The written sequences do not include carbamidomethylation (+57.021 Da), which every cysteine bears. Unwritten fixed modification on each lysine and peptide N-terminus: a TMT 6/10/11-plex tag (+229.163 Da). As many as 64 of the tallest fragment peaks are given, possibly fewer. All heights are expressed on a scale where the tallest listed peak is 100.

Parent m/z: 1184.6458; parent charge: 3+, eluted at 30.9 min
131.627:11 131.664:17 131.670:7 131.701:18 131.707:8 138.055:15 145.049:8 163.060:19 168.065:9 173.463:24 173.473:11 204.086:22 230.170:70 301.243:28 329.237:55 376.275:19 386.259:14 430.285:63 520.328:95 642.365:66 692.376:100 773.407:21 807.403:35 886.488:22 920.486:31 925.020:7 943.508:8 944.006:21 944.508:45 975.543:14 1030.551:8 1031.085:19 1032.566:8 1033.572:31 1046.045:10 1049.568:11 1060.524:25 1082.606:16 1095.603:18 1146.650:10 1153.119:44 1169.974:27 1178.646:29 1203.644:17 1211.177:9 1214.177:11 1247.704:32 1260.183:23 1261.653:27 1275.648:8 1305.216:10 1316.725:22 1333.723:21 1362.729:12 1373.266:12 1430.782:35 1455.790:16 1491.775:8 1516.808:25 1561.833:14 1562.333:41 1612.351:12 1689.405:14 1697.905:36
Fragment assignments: 692.376: y5; 520.328: y3; 230.170: intact tag; 642.365: b4; 430.285: b2; 329.237: b1; 1153.119: b18^2+; 1562.333: y26^2+ 13C; 1430.782: b23^2+; 807.403: y6; 1247.704: y10; 920.486: y7; 1033.572: y8; 1178.646: p-H2O^3+; 301.243: a1; 1516.808: b25^2+; 1260.183: b20^2+; 1316.725: b21^2+; 886.488: b6; 773.407: b5; 1333.723: y22^2+; 376.275: y1; 1031.085: b16^2+; 1095.603: b17^2+; 1203.644: b19^2+; 1455.790: y24^2+; 1082.606: y16^2+; 1561.833: y26^2+; 975.543: y14^2+; 1362.729: y11; 1612.351: y27^2+; 1373.266: b22^2+; 1146.650: y9; 1305.216: y21^2+; 1211.177: y19^2+; 1030.551: b8; 1491.775: y12; 1275.648: b11; 943.508: b7; 925.020: y13^2+
Assignment: VTPDMLGSTGSITITKEDTIILN[Deamidated]GDGSK 0.99
Modifications: deamidation on N23 | Intensity explained: 73% | Cleavages seen: 22 of 27 | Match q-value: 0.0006 | Protein: Mitochondrial heat shock protein 60-like protein (CTHT_0006080, G0RYB3) | Location: 338-365 | Observed mass: 3550.916 Da | Residues whose order the peaks leave open: P3-D4, G10-S11, T13-I14, G24-D25, G26-S27

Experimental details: The sample was obtained from Thermochaetoides thermophila. Conditions of this sample: strain: CGMCC 3.17990; material: mycelium; medium: CCM medium; time: 3 days growth; temperature: 30, 50 and 55 °C mixed in one TMT set; fraction: 1. The proteins were cleaved with trypsin. How were the spectra acquired? On Q Exactive Plus, using HCD.